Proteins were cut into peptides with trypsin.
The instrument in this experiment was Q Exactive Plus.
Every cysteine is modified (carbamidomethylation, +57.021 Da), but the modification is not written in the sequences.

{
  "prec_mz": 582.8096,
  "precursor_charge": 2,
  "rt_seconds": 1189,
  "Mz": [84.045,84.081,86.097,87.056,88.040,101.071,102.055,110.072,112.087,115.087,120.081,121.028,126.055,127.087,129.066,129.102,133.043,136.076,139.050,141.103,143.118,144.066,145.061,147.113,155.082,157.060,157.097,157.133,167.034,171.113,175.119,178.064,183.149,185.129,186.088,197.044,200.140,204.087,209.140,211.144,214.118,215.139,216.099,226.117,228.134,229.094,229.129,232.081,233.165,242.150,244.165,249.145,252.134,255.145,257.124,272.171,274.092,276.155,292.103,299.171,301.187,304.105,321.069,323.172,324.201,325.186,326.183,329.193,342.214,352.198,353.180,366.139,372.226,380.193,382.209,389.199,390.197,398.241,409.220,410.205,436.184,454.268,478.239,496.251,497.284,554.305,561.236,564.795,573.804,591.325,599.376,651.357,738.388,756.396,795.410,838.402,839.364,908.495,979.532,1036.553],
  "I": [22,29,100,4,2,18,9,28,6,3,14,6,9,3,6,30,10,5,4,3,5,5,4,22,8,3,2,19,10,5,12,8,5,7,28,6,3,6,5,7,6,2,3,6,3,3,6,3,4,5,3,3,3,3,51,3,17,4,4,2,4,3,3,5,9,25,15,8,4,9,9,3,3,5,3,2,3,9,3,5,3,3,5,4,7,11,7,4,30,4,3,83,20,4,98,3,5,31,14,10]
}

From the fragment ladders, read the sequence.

The precursor sits at m/z 582.8096 with charge 2+, so the neutral mass is 1163.605 Da.

y ladder from the C-terminus, baseline water + proton = 19.018:
y1 175.119: +156.101 = R
y2 272.171: +97.052 = P
y3 329.193: +57.022 = G
y5 497.284: +168.091 = a gap that could be A + P
y6 554.305: +57.021 = G
y7 651.357: +97.052 = P
y8 738.388: +87.031 = S
y9 795.410: +57.022 = G
y10 908.495: +113.085 = L/I
y11 979.532: +71.037 = A
y12 1036.553: +57.021 = G
Beyond the last y ion, up to the whole peptide (MH+): 128.06 = Q

Stepping through the b ions from the N-terminus, beginning from a proton (1.007):
b2 186.088: +185.081 = a gap that could be A + N, or G + Q
b3 257.124: +71.036 = A

From these steps alone: QGALGSPG[168.091 Da]GPR. L is written for L/I.

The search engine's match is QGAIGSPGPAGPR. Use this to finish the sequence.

Gap 168.091 -> PA (168.090)
Its calculated mass is 1163.605 Da, and the precursor gives 1163.605.

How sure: near certain
Peak labels: imm. Q-NH3 84.045, imm. L/I 86.097, a1 101.071, imm. R-NH3 112.087, internal PG-CO 127.087, internal GA 129.066, internal IG-CO 143.118, internal GS 145.061, internal PG 155.082, internal AI-CO 157.133, internal IG 171.113, y1 175.119, internal AI 185.129, b2 186.088, internal GPA 226.117, a3 229.129, internal GAI 242.150, internal PGP 252.134, y2-NH3 255.145, b3 257.124, y2 272.171, internal GAIG 299.171, internal PGPA 323.172, y7²⁺ 326.183, y3 329.193, b4-H2O 352.198, b4-NH3 353.180, internal PGPAG 380.193, b5-H2O 409.220, b5-NH3 410.205, b6-H2O 496.251, y5 497.284, y6 554.305, parent-H2O²⁺ 573.804, y7 651.357, y8 738.388, y9 795.410, y10 908.495, y11 979.532, y12 1036.553